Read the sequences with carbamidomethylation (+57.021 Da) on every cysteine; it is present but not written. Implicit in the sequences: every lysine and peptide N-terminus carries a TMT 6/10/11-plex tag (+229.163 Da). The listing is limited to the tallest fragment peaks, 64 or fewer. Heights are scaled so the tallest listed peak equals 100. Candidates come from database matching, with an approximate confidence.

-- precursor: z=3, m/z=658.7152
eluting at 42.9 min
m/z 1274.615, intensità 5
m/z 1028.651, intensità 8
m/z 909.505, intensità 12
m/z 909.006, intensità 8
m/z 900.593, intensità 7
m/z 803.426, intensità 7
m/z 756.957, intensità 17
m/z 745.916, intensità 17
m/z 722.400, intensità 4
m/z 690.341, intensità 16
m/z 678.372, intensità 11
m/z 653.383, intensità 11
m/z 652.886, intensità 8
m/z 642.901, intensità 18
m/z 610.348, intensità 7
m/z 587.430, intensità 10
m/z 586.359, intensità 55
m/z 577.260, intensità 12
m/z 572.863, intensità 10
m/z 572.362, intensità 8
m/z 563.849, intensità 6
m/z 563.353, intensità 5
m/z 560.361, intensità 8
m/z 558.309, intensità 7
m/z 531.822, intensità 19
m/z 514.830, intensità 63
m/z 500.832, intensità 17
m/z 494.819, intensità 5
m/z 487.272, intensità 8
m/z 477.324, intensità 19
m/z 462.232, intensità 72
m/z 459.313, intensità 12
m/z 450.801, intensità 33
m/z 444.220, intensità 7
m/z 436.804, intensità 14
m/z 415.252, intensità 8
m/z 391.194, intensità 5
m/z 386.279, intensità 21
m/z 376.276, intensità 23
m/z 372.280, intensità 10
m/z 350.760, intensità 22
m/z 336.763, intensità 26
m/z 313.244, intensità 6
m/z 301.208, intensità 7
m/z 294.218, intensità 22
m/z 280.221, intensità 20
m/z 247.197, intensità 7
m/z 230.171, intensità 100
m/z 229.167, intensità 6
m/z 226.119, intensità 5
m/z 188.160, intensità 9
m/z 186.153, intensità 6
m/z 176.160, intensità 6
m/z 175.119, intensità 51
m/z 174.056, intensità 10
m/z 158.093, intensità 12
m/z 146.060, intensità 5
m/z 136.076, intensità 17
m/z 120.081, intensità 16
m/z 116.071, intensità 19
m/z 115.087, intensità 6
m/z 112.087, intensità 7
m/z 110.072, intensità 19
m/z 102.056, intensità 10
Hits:
1) KIAEQE[+14.0157]LLDASER (90%)
Monoisotopic mass: 1973.1199 Da
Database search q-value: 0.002
Observed mass: 1973.124 Da
Annotated peaks:
230.171: intact tag
462.232: y(4)
514.830: b(5)^2
586.359: b(6)^2
175.119: y(1)
450.801: b(4)^2
350.760: b(2)^2
294.218: b(1)^2
386.279: b(3)^2
642.901: b(7)^2
756.957: b(9)^2
690.341: y(6)
158.093: y(1)-17
577.260: y(5)
587.430: b(1)
102.056: imm(E)
1028.651: b(5)
900.593: b(4)
112.087: imm(R-17)
803.426: y(7)
444.220: y(4)-18
391.194: y(3)
1274.615: y(11)

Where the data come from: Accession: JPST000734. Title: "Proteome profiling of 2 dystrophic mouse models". The biological source of the sample is Mus musculus. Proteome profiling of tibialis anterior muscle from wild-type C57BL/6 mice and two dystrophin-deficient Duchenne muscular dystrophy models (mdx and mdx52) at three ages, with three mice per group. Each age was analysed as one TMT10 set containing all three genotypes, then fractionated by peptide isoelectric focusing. Recorded for this sample: strain: C57BL/6 background; material: tibialis anterior muscle; health: mixed: healthy and Duchenne muscular dystrophy models; time: 16 weeks of age; multiplexed genotypes: wild type, mdx, mdx52 (3 mice each); fraction: IEF fraction 72. Cleavage enzyme: trypsin. Run on Q Exactive, fragmented with HCD.